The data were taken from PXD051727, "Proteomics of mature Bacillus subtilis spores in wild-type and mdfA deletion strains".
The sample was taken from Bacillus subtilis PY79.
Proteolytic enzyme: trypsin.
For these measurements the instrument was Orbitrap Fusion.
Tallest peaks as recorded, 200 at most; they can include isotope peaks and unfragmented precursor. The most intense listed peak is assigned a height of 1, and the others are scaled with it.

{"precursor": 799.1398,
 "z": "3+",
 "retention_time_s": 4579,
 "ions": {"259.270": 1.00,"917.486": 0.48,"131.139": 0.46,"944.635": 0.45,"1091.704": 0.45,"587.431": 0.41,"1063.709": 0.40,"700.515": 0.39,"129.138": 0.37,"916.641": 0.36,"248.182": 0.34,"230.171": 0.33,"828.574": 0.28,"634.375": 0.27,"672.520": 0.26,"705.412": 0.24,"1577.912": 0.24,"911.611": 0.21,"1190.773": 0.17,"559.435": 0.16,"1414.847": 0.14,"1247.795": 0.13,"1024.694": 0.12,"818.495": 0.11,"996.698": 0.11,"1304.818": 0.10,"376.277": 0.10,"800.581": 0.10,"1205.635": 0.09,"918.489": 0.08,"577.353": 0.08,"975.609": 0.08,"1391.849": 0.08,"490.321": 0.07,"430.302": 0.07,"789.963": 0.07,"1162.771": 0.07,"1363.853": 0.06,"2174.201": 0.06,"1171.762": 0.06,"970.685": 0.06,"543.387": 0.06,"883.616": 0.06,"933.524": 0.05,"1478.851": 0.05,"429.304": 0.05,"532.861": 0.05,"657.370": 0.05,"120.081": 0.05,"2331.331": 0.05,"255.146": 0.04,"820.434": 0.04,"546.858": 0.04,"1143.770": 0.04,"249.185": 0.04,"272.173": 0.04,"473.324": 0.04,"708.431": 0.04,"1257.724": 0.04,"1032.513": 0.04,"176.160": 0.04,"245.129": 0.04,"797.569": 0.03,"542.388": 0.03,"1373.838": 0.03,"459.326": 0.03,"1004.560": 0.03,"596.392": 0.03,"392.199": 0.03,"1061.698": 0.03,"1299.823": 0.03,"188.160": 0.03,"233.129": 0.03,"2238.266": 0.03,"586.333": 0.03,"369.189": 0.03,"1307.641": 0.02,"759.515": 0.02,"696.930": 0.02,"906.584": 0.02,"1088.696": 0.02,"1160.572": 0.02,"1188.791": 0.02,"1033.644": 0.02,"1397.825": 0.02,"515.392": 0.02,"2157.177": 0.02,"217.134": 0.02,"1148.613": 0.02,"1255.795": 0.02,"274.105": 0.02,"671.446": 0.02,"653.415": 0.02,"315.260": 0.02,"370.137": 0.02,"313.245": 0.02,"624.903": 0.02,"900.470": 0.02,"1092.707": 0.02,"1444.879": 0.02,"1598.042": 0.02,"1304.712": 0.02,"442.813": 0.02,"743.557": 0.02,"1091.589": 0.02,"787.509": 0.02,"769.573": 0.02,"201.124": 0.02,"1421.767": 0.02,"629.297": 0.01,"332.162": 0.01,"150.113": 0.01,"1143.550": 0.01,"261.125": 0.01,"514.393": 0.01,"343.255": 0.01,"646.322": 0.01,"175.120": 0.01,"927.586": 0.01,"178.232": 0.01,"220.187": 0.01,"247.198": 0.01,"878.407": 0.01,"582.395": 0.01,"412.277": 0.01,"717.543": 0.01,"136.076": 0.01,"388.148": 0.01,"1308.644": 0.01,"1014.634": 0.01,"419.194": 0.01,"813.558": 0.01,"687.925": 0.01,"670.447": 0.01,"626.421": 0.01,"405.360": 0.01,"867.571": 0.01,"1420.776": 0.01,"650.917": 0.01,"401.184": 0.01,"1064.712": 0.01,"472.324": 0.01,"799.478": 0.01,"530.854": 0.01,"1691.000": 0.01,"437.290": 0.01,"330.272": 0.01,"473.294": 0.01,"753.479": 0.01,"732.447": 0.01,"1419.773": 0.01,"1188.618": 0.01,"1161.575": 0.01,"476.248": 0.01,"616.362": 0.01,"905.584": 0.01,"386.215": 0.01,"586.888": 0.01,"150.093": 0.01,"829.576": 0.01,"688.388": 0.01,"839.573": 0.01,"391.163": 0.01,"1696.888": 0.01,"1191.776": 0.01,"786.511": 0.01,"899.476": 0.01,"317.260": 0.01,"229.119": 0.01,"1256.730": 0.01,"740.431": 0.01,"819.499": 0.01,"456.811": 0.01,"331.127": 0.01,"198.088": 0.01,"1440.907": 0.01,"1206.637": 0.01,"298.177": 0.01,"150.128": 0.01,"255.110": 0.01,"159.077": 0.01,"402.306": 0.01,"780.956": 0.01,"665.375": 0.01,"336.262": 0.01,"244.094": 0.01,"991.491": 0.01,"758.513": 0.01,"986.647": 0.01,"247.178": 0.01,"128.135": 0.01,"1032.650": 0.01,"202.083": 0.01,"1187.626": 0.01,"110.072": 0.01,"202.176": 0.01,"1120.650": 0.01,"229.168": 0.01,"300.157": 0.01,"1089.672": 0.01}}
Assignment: [+229.1629]-K[+229.1629]IPFFVGGSADLAGSNK[+229.1629] (99%)
Monoisotopic mass: 2394.3880 Da; Precursor mass error: +4.0 ppm; Share of listed intensity explained: 53%; Cleavages seen: 15 of 16; Species: Bacillus subtilis; Precursor neutral mass: 2394.398 Da
Ion assignments: 131.139 tag reporter, 944.635 b(4), 1091.704 b(5), 587.431 b(1), 1063.709 a(5), 700.515 b(2), 129.138 tag reporter, 916.641 a(4), 230.171 intact tag, 634.375 y(4), 672.520 a(2), 705.412 y(5), 1577.912 b(11), 1190.773 b(6), 559.435 a(1), 1247.795 b(7), 818.495 y(6), 1304.818 b(8), 376.277 y(1), 1205.635 y(11), 577.353 y(3), 1391.849 b(9), 490.321 y(2), 1162.771 a(6), 1363.853 a(9), 933.524 y(7), 120.081 immonium F, 245.129 int. PF, 1373.838 b(9)-H2O, 1004.560 y(8), 392.199 int. PFF, 217.134 int. PF-CO, 1148.613 y(10), 274.105 int. SAD, 1092.707 b(5) 13C, 1444.879 b(10)-H2O, 1304.712 y(12), 1091.589 y(9), 769.573 a(3), 201.124 int. DL-CO, 1064.712 a(5) 13C, 1691.000 b(12), 473.294 y(2)-NH3, 1188.618 y(11)-NH3, 616.362 y(4)-H2O, 586.888 b(6)-H2O^2+, 688.388 y(5)-NH3, 1191.776 b(6) 13C, 229.119 int. DL, 819.499 y(6) 13C, 331.127 int. GSAD, 1206.637 y(11) 13C, 159.077 int. SA, 128.135 tag reporter, 202.083 int. SN, 1187.626 y(11)-H2O, 300.157 int. ADL